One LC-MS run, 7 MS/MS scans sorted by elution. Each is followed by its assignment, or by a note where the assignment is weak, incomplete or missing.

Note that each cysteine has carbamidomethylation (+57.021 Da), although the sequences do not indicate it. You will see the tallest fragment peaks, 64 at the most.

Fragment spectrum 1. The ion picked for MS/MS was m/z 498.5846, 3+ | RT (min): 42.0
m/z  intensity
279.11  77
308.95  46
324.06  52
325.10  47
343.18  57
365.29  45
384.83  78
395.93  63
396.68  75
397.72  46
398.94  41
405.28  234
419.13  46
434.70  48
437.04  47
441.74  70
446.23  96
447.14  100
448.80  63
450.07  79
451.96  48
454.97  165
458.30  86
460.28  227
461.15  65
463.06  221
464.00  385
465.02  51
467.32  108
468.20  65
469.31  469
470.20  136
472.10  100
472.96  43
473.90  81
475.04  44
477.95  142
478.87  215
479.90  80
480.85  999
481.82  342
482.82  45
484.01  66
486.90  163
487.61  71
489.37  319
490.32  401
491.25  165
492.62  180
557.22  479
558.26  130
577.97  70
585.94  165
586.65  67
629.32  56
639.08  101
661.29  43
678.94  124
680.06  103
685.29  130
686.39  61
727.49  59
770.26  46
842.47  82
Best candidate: AGHMVPSEQPEIAK - probable, 90%
Chemical formula: C64H104N18O21S
Fragment matches:
m/z 460.28: y4
m/z 557.22: y5
m/z 685.29: y6
m/z 405.28: b8++
m/z 469.31: b9++
m/z 639.08: b12++
m/z 492.62: parent-H2O+++
m/z 461.15: y4 13C
m/z 558.26: y5 13C
m/z 686.39: y6 13C

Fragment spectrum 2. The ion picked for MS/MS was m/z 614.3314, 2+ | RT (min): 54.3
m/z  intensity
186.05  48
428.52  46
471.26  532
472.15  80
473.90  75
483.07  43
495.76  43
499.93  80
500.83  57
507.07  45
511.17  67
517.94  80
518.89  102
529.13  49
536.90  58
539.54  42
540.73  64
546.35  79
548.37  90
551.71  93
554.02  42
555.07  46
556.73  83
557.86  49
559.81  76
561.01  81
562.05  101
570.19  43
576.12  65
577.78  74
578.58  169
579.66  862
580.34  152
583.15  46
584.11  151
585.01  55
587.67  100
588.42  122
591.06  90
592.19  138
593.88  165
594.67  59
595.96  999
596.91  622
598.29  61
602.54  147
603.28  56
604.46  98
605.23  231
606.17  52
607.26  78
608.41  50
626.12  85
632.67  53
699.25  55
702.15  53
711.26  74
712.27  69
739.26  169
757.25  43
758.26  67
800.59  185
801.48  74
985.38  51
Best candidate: EIGQTDIPINK - secure, 99%
Chemical formula: C53H90N14O19
Fragment matches:
m/z 471.26: y4
m/z 584.11: y5
m/z 699.25: y6
m/z 800.59: y7
m/z 985.38: y9
m/z 529.13: b5
m/z 757.25: b7
m/z 511.17: b5-H2O
m/z 626.12: b6-H2O
m/z 739.26: b7-H2O
m/z 605.23: parent-H2O++
m/z 472.15: y4 13C
m/z 585.01: y5 13C
m/z 801.48: y7 13C

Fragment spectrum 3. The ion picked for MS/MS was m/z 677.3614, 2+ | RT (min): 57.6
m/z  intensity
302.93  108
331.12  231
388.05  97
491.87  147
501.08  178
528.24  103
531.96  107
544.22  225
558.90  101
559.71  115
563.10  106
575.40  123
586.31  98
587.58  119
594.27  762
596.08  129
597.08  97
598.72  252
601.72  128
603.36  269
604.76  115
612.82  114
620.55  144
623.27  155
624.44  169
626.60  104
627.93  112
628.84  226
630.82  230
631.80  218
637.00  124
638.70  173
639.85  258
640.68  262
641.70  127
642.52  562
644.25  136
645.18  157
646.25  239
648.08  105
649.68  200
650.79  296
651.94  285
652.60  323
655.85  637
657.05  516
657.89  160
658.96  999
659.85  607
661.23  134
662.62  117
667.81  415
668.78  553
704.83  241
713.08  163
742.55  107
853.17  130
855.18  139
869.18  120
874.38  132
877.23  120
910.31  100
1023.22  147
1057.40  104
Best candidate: HCETVIGIIPSK - uncertain, 50%; else none of these - uncertain, 50%
Fragment matches:
m/z 331.12: y3
m/z 528.24: b4
m/z 910.31: b8
m/z 668.78: parent-H2O++

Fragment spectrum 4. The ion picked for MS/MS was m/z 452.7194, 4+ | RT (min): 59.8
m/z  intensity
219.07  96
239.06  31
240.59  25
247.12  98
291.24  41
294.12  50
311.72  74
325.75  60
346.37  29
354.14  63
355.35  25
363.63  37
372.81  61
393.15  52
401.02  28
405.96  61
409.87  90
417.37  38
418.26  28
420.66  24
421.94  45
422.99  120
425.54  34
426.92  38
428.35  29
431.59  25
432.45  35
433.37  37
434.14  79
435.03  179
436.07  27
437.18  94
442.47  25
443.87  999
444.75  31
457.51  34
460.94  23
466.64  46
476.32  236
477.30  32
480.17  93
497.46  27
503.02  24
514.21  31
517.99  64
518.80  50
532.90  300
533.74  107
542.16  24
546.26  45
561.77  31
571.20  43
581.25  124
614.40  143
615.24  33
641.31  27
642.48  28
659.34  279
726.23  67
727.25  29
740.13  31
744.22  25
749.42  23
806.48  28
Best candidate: THNCHGPFLYTSVFK - secure, 99%
Chemical formula: C83H118N22O22S
Fragment matches:
m/z 294.12: y2
m/z 393.15: y3
m/z 480.17: y4
m/z 581.25: y5
m/z 239.06: b2
m/z 476.32: b8++
m/z 532.90: b9++
m/z 614.40: b10++
m/z 409.87: b10+++
m/z 443.87: b11+++

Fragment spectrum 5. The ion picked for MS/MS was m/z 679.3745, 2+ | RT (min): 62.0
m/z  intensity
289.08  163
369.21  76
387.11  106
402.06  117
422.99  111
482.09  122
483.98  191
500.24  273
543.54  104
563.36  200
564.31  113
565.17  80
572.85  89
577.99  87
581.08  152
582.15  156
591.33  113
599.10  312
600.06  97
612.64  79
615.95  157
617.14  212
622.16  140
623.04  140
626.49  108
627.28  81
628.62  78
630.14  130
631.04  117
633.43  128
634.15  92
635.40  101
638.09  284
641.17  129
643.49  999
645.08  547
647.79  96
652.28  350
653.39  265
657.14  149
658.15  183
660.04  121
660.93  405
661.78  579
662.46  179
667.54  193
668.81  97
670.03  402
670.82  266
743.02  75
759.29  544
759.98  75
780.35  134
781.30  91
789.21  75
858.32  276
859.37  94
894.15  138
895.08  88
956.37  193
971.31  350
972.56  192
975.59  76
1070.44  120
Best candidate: SSLVLVNNEINR - secure, 99%
Chemical formula: C57H100N18O20
Source protein: Uncharacterized protein (PMACD_LOCUS3255, A0A821P6G8)
Fragment matches:
m/z 289.08: y2
m/z 402.06: y3
m/z 645.08: y5
m/z 759.29: y6
m/z 858.32: y7
m/z 971.31: y8
m/z 1070.44: y9
m/z 387.11: b4
m/z 500.24: b5
m/z 956.37: b9
m/z 369.21: b4-H2O
m/z 482.09: b5-H2O
m/z 670.03: parent-H2O++
m/z 859.37: y7 13C

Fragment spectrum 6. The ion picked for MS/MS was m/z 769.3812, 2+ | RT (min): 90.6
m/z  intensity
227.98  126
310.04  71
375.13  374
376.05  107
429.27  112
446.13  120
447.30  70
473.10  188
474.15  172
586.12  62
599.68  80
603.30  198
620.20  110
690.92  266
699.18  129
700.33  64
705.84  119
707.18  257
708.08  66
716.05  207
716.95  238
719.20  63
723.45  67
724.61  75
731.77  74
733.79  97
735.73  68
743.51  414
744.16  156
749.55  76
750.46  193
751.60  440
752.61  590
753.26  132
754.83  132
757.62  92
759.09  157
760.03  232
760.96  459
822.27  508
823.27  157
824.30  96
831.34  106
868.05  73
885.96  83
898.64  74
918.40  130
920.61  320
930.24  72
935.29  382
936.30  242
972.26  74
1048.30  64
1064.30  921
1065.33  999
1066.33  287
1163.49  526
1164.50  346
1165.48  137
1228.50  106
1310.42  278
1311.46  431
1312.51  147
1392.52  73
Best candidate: LNFVELDSFYYK - secure, 99%
Chemical formula: C75H104N14O21
Fragment matches:
m/z 310.04: y2
m/z 473.10: y3
m/z 620.20: y4
m/z 707.18: y5
m/z 822.27: y6
m/z 935.29: y7
m/z 1064.30: y8
m/z 1163.49: y9
m/z 1310.42: y10
m/z 227.98: b2
m/z 375.13: b3
m/z 603.30: b5
m/z 716.05: b6
m/z 831.34: b7
m/z 918.40: b8
m/z 1065.33: b9
m/z 1228.50: b10
m/z 586.12: b5-NH3
m/z 699.18: b6-NH3
m/z 1048.30: b9-NH3
m/z 446.13: a4
m/z 376.05: b3 13C
m/z 700.33: b6-NH3 13C
m/z 708.08: y5 13C
m/z 823.27: y6 13C
m/z 936.30: y7 13C
m/z 1066.33: b9 13C
m/z 1164.50: y9 13C

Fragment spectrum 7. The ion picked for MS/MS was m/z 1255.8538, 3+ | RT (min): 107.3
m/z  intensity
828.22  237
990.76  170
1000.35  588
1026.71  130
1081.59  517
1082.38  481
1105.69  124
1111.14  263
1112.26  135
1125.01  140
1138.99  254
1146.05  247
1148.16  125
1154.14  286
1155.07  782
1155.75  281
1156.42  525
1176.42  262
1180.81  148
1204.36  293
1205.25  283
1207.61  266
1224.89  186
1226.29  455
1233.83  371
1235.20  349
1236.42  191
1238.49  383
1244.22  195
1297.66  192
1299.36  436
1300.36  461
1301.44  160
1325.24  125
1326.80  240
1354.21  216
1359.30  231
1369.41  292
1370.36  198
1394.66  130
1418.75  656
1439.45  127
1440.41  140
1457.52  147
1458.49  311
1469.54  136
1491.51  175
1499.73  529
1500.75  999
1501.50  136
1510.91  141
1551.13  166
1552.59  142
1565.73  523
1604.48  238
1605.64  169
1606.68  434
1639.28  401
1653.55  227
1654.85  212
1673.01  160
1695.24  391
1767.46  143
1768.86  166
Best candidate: SSDLSFMYQNGQVFYTDEPWAGMSCWNWACK - probable, 90%
Chemical formula: C168H229N41O51S4
Fragment matches:
m/z 1299.36: y10
m/z 1653.55: y13
m/z 1000.35: y16++
m/z 1081.59: y17++
m/z 1155.07: y18++
m/z 1204.36: y19++
m/z 1354.21: y22++
m/z 1499.73: y24++
m/z 1457.52: b13
m/z 1105.69: b19++
m/z 1233.83: b21++
m/z 1156.42: b10-NH3

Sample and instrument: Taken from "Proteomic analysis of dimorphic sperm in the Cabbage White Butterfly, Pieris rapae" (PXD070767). Sample source (organism): Pieris rapae rapae. Recorded for this sample: health: wild-caught adult male. Protease: trypsin. Acquired on Orbitrap Fusion Lumos with CID. MS2 resolution: low (0.5 m/z tolerance).